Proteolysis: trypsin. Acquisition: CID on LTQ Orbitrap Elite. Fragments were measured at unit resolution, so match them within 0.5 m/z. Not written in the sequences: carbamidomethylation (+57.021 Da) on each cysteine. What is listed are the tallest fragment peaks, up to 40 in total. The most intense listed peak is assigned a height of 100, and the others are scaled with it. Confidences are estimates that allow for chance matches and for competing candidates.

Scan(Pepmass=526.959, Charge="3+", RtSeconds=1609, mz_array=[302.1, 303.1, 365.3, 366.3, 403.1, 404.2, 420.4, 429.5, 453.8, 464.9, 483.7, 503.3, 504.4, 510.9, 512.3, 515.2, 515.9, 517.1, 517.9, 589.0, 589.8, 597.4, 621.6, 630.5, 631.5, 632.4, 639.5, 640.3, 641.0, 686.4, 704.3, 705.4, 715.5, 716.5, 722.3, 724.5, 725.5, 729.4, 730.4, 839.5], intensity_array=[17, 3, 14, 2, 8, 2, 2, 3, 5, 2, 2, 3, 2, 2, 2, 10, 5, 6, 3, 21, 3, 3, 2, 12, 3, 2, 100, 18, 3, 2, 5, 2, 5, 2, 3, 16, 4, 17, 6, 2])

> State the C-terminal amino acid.
Arginine, i.e. R.

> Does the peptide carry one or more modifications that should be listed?
Yes, it has acetylation on K2.

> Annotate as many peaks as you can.
b2+: 302.1
y6++: 365.3
b3+: 403.1
b3+ isotope: 404.2
y7++: 429.5
y8++: 464.9
y4+: 503.3
y9++: 515.2
y10++: 589.0
y11-H2O++ or b11-NH3++: 630.5
y11++: 639.5
b6-H2O+: 704.3
b6-H2O+ isotope: 705.4
b6+: 722.3
y12++: 724.5
y6+: 729.4
y6+ isotope: 730.4
y7-H2O+: 839.5

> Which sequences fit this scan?
MK(ac)TFTAKPETVKR, almost certain, 99%

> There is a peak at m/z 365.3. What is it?
m/z 365.3 represents y6++, namely the last 6 residues (PETVKR), charge 2+.

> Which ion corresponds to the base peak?
Ion: y11++. m/z: 639.5. Corresponds to the last 11 residues (TFTAKPETVKR), charge 2+.

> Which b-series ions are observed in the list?
b2, b3 and b6.

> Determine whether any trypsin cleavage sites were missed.
1, C-terminal to K12.